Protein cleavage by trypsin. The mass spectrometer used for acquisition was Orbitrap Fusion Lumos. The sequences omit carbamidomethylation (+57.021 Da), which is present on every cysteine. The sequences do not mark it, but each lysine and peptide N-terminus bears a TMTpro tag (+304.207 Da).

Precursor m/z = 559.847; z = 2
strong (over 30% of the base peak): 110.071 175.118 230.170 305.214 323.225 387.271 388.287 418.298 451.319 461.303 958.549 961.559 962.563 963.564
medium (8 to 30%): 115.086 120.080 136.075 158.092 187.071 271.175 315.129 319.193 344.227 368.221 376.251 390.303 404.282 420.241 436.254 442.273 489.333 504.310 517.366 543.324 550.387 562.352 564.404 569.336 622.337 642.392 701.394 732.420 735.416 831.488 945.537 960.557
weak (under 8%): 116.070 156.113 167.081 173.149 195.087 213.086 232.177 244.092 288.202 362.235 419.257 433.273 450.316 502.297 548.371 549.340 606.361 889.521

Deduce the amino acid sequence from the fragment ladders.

A neutral mass of 1117.679 Da follows from the precursor at m/z 559.847 with charge 2+.

y series, C-terminal end first, starting from the mass of water plus a proton (19.018):
y1 175.118: +156.100 = R
y2 288.202: +113.084 = L/I
y3 387.271: +99.069 = V
y4 502.297: +115.026 = D
y6 701.394: +199.097 = a gap consistent with A + Q
The whole peptide (MH+) lies 417.29 above the last y ion, matching L/I with the terminal +304.21

b series, N-terminal end first, starting from the mass of a proton (1.007):
b1 418.298: +417.291 = L/I with the terminal +304.21
b2 489.333: +71.035 = A
b4 732.420: +243.087 = a gap consistent with D + Q, or E + N, or G + W
b5 831.488: +99.068 = V
End of the b ladder to MH+ - H2O: 269.19 = a gap consistent with L/I + R

b 489.333 plus y 502.297 differs from the neutral mass plus two protons by 128.06 = Q

IAQDVLR is the matched peptide, and its calculated mass is 1117.678 Da. Caveat: nothing in these steps tells L from I.

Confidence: 99%
Fragment ions: 158.092 -> y1-NH3 | 175.118 -> y1 | 271.175 -> y2-NH3 | 288.202 -> y2 | 305.214 -> cleaved tag | 387.271 -> y3 | 390.303 -> a1 | 418.298 -> b1 | 489.333 -> b2 | 502.297 -> y4 | 701.394 -> y6 | 732.420 -> b4 | 831.488 -> b5